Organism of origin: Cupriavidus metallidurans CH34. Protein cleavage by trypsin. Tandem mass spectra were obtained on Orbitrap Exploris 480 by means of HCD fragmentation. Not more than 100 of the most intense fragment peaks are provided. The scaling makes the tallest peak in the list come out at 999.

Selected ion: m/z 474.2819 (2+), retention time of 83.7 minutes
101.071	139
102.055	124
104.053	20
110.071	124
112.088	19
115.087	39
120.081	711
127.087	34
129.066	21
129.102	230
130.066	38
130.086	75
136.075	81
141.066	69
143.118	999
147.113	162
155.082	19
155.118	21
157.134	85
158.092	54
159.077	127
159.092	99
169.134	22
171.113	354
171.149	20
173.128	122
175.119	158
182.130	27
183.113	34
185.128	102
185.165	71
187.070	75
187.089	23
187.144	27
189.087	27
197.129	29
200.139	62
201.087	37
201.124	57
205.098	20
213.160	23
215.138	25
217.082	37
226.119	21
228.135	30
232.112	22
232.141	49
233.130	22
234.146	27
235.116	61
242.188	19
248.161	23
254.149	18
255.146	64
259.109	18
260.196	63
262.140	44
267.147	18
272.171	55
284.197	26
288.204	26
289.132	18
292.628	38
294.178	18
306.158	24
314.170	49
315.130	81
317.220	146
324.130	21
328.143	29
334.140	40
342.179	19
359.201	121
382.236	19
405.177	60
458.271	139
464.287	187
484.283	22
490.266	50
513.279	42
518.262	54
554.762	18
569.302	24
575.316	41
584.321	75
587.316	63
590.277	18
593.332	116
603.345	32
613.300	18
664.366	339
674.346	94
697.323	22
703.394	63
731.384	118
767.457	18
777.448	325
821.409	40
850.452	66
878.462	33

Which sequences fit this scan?
AVLAEFGLK
Confidence in the match: almost certain, 99%

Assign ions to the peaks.
a2 (143.118); immonium F (120.081); b2 (171.113); y6 (664.366); y7 (777.448); y1-18 (129.102); y4 (464.287); y1 (147.113); y3 (317.220); immonium E (102.055); y5 (593.332); int. LA (185.128); int. LA-28 (157.134); y1-17 (130.086); int. VL-28 (185.165); y2 (260.196); int. AEFG (405.177); int. LAE (314.170); y5-18 (575.316); int. EFG (334.140); int. AE (201.087); b3 (284.197); int. VL (213.160); int. FG (205.098); y2-18 (242.188)